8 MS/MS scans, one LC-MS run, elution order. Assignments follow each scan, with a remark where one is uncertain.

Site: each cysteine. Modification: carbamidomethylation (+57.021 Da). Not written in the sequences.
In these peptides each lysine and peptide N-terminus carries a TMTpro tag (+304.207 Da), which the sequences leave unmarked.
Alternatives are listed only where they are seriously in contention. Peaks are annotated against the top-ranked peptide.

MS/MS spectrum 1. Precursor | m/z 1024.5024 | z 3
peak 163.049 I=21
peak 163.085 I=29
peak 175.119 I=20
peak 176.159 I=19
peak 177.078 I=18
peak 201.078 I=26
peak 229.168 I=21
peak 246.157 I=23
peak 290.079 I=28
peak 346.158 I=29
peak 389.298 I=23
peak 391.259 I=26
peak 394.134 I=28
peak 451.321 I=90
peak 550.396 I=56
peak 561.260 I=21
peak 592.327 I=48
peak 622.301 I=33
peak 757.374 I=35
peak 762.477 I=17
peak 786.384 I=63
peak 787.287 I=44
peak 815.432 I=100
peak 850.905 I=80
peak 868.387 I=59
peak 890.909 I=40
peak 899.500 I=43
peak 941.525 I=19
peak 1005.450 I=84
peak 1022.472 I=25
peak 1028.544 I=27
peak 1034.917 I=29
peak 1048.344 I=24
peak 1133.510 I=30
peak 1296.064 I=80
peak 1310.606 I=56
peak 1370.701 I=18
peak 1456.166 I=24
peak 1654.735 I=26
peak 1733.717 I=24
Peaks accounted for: 451.321 (y1), 550.396 (y2), 1370.701 (y9), 622.301 (b3), 592.327 (b5^2), 786.384 (b9^2), 850.905 (b10^2), 1022.472 (b13^2), 1310.606 (b18^2), 762.477 (y4-H2O), 1654.735 (y12-NH3)
First choice: DSDKESEDGEDEVSCETVK selected as M+1, 70%

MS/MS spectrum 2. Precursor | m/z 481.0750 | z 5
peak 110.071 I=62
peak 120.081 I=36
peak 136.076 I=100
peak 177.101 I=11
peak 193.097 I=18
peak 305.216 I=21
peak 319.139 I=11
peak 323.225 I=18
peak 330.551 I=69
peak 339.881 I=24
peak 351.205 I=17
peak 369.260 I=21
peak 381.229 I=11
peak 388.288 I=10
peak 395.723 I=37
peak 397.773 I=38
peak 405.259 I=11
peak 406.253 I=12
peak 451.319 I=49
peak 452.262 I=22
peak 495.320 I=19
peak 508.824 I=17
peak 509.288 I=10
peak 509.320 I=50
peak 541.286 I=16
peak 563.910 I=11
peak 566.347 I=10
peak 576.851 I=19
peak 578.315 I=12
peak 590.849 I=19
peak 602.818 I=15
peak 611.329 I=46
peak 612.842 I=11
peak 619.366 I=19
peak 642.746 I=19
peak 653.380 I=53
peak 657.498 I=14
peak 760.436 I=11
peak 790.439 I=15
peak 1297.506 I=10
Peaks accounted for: 451.319 (y1), 566.347 (y2), 653.380 (y3), 790.439 (y4), 395.723 (y4^2), 452.262 (y5^2), 509.288 (y6^2), 611.329 (y8^2), 369.260 (b1^2), 397.773 (b2^2), 509.320 (b5^2), 590.849 (b6^2), 619.366 (b7^2), 602.818 (y8-NH3^2), 319.139 (GFN internal), 110.071 (Imm-H), 120.081 (Imm-F), 136.076 (Imm-Y), 305.216 (tag ion)
First choice: KGPS(-h2o)GYGFNLHSDK, 85%

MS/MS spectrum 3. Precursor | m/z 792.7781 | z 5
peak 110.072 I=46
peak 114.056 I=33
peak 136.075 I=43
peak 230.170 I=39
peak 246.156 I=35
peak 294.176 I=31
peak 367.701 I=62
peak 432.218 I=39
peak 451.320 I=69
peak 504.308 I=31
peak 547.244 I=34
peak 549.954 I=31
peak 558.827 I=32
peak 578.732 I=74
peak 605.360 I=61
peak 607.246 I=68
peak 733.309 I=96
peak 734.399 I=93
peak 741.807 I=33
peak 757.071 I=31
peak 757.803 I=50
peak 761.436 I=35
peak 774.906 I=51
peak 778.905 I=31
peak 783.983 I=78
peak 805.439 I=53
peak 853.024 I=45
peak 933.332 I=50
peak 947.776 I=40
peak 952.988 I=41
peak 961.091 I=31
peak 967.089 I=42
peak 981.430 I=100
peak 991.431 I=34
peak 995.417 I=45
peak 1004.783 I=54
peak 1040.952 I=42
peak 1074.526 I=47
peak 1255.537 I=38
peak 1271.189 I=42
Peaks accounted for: 246.156 (y2), 432.218 (y4), 547.244 (y5), 733.309 (y7), 981.430 (y27^3), 605.360 (b4), 734.399 (b5), 805.439 (b6), 110.072 (Imm-H)
First choice: AGTAEAVIPEN(deam)HEVLAGPDEHPQDTDARDADGEAR selected as M+1, 45%; or AGTAEAVIPENHEVLAGPDEHPQ(deam)DTDARDADGEAR selected as M+1, 10%

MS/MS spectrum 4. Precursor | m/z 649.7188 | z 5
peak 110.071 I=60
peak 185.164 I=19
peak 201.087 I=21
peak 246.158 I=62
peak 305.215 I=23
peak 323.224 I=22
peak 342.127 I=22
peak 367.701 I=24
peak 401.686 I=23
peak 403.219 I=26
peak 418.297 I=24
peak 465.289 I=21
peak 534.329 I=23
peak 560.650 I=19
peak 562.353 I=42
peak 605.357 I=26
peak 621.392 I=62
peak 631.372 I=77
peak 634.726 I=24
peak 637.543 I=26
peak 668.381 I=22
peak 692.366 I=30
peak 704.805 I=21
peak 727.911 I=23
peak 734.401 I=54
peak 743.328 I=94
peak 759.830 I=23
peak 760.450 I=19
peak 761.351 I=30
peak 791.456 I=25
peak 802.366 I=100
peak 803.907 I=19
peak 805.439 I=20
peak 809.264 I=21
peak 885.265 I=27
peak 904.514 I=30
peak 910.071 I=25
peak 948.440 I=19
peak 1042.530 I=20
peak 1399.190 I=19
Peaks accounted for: 246.158 (y2), 802.366 (y7), 401.686 (y7^2), 704.805 (y13^2), 761.351 (y14^2), 743.328 (y20^3), 534.329 (b3), 605.357 (b4), 734.401 (b5), 805.439 (b6), 904.514 (b7), 803.907 (b13-H2O^2), 201.087 (AE internal), 342.127 (PEN(deam) internal), 110.071 (Imm-H), 305.215 (tag ion)
First choice: AGTAEAVIPEN(deam)HEVLAGPDEHPQDTDAR, 90%

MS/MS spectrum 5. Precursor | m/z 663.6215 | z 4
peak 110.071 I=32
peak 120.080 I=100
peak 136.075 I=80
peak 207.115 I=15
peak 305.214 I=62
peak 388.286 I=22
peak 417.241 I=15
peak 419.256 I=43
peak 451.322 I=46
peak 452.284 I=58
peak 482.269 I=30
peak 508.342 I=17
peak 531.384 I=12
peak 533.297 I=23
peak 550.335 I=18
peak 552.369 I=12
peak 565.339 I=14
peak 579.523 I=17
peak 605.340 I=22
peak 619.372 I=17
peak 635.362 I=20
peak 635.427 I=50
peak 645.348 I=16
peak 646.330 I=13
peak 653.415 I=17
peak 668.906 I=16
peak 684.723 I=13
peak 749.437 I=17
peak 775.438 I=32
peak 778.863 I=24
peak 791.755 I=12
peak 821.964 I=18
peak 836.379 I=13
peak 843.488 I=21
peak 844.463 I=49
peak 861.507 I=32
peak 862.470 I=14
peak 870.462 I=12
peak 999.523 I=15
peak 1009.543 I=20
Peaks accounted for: 451.322 (y1), 552.369 (y2), 653.415 (y3), 861.507 (y5), 821.964 (y9^2), 419.256 (b1), 605.340 (b2), 775.438 (b4), 862.470 (b5), 1009.543 (b6), 843.488 (y5-H2O), 844.463 (b5-H2O), 619.372 (ADK internal), 120.080 (Imm-F), 136.075 (Imm-Y), 305.214 (tag ion)
First choice: NWGLSFYADKPE(-h2o)TTK, 80%; or NWGLSFYADKPET(-h2o)TK, 5%

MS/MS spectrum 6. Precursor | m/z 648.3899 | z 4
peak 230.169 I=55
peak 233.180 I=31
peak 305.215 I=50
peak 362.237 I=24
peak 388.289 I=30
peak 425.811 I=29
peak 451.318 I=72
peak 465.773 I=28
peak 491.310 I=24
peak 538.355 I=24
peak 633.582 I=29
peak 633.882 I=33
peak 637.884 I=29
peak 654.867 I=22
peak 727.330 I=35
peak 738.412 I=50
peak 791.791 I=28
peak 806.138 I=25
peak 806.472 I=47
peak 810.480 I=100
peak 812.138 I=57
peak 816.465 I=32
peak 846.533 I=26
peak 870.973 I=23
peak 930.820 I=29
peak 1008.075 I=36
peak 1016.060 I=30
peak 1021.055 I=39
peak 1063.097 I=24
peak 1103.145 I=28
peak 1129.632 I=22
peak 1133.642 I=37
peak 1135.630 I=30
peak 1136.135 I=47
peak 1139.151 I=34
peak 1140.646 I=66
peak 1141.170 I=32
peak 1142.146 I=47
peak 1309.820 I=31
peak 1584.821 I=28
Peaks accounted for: 451.318 (y1), 846.533 (y5), 870.973 (y12^2), 538.355 (b4^2), 816.465 (b8^2), 305.215 (tag ion)
First choice: LKPQYLEELPGQLK, carrying a sodium ion in place of a proton (+21.982 Da) at an undetermined site, 40%

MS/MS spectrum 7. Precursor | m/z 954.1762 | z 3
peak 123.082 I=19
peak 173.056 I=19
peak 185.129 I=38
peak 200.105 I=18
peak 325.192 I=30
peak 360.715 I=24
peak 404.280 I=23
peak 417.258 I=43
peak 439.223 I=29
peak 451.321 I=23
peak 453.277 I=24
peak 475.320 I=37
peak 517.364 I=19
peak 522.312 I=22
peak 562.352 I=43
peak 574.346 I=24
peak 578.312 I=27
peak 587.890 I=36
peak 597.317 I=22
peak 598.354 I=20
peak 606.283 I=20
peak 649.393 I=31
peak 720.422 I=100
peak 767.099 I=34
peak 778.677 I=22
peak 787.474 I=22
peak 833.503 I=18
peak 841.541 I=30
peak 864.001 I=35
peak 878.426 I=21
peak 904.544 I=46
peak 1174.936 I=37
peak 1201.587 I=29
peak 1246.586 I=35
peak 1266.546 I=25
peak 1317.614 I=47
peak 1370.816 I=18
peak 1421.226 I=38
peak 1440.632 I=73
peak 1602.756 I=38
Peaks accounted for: 1246.586 (y12), 1317.614 (y13), 1602.756 (y16), 475.320 (b2), 562.352 (b3), 649.393 (b4), 720.422 (b5), 833.503 (b6), 904.544 (b7)
First choice: AVSSAIAQLLGEVAQGNEN(-nh3)YAGIAAR, 15%; or AVSSAIAQLLGEVAQGN(-nh3)ENYAGIAAR, 15%; or AVSSAIAQLLGEVAQ(-nh3)GNENYAGIAAR, 5%

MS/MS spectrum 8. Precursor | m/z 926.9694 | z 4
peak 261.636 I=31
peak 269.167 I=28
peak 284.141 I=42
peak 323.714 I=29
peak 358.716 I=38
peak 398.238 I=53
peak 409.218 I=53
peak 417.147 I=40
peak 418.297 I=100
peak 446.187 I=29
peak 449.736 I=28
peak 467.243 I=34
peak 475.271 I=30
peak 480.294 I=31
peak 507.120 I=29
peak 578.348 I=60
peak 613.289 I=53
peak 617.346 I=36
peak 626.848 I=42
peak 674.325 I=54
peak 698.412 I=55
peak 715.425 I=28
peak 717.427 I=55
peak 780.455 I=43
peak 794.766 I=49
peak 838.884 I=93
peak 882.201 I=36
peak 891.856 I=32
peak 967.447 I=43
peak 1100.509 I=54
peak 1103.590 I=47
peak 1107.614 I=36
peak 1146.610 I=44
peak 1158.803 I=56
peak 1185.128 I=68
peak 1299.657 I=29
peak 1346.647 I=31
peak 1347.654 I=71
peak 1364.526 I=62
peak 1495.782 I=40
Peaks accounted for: 409.218 (y3), 967.447 (y8), 1346.647 (y12), 418.297 (b1), 698.412 (b5-H2O), 1347.654 (y12 isotope)
First choice: LGPGSPPGVWVCSTDMLLSVPANPGISWDSFR selected as M+1, 60%

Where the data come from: The sample under study is from Homo sapiens. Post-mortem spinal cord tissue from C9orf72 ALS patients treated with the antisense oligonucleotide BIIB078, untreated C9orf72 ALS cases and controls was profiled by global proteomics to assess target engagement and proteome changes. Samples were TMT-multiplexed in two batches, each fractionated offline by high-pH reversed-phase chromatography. The sample: run type: fraction series; material: spinal cord tissue; extract: high-pH reversed-phase peptide fraction; fraction: 24. enzyme=trypsin. Mass spectrometer Orbitrap Astral, fragmentation HCD.